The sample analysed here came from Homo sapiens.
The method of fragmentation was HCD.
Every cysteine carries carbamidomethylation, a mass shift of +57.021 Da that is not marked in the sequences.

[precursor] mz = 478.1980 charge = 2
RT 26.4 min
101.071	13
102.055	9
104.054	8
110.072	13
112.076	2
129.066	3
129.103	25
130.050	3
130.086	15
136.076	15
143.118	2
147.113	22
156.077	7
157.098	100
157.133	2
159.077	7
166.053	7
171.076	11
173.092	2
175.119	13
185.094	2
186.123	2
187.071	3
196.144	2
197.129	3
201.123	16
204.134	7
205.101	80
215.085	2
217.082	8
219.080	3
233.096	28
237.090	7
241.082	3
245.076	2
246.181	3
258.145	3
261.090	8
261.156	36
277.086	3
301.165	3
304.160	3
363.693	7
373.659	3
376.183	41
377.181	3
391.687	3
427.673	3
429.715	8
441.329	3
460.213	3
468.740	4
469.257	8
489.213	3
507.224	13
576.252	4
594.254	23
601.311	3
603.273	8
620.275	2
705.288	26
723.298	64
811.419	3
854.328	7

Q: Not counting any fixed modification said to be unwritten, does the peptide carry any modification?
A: Yes: deamidation on N6.

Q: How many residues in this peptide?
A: Peptide length = 9 residues.

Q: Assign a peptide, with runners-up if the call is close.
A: TMESMN[Deamidated]GGK
Confidence: 99%

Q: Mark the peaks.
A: 147.113 y1 +K, 204.134 y2 +G, 261.156 y3 +G, 376.183 y4 +N[Deamidated], 507.224 y5 +M, 594.254 y6 +S, 723.298 y7 +E, 427.673 y8(2+) +M, 233.096 b2 +TM, 129.103 y1-H2O, 130.086 y1-NH3, 186.123 y2-H2O, 705.288 y7-H2O, 215.085 b2-H2O, 205.101 a2, 217.082 internal ES, 219.080 internal SM, 261.090 internal ME, 102.055 immonium E, 104.054 immonium M